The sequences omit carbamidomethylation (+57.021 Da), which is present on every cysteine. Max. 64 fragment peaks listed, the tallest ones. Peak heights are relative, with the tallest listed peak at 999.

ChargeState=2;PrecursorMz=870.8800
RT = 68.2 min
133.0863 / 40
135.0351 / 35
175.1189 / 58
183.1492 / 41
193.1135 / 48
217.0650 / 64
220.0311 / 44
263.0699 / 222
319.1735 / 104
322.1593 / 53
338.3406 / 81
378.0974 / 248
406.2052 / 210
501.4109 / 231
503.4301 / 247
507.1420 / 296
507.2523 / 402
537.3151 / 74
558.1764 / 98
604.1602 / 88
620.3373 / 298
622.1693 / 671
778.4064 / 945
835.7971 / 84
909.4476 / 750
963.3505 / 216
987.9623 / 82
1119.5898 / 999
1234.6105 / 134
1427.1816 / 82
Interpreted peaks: y1 +R at 175.1189 | y3 +GS at 319.1735 | y4 +S at 406.2052 | y5 +T at 507.2523 | y6 +I at 620.3373 | y8 +GT at 778.4064 | y9 +M at 909.4476 | y11 +PI at 1119.5898 | y12 +D at 1234.6105 | b2 +M(ox)D at 263.0699 | b3 +D at 378.0974 | b4 +E at 507.1420 | b5 +D at 622.1693 | b8 +PIM at 963.3505 | b5-H2O at 604.1602
Best match: M(ox)DDEDPIMGTITSGSR, probability 99%
Mods: oxidation on M1
Formula: C68H113N19O30S2
Calculated monoisotopic mass: 1739.7342 Da
Error: +6.4 ppm
Explained intensity: 81%
Cleavages seen: 11 of 15
Protein: Sialic acid-binding Ig-like lectin 5 (SIGLEC5, O15389)
Protein positions: 476-491
Species: Homo sapiens
Observed mass: 1739.745 Da

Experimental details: Biological source: Homo sapiens. Proteolysis: trypsin. The spectra were recorded with HCD fragmentation.